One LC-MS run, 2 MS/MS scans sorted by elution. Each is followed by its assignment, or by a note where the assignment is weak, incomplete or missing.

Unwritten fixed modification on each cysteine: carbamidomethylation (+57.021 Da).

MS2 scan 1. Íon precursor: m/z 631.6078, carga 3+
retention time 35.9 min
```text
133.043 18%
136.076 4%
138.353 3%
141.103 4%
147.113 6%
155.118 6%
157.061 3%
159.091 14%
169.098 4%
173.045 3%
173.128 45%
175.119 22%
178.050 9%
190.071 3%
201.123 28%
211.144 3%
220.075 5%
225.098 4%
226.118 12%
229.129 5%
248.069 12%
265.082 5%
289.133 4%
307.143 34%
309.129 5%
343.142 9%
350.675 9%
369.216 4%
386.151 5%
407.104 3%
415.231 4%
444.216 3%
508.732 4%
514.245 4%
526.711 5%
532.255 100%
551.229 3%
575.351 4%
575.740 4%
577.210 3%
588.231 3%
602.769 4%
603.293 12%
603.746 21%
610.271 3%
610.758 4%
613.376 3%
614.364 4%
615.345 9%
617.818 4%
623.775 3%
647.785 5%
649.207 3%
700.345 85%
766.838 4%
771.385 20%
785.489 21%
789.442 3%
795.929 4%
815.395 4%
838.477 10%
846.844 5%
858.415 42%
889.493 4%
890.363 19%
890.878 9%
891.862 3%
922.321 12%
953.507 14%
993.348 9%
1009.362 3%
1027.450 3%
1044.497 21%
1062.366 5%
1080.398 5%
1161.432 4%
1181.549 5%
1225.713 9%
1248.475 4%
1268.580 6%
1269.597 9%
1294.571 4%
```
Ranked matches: no confident match
Observed mass: 1891.802 Da

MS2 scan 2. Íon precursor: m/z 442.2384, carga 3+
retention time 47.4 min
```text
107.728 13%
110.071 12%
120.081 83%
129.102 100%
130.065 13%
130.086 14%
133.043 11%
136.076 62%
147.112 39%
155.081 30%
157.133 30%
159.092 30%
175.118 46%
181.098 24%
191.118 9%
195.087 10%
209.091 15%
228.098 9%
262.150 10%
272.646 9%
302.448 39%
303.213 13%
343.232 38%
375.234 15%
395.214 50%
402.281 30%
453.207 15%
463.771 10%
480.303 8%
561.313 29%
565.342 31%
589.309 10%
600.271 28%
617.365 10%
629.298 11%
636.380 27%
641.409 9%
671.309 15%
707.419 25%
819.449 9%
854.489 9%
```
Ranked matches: no confident match
Observed mass: 1323.693 Da

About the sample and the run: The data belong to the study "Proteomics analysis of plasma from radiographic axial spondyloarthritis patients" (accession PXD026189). Sample species: Homo sapiens. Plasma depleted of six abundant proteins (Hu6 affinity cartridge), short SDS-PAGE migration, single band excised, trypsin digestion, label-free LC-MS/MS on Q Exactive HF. The sample: material: depleted plasma; treatment: adalimumab; clinical group: axial spondyloarthritis, non-responder. The enzyme used for digestion was trypsin. Measured on Q Exactive HF.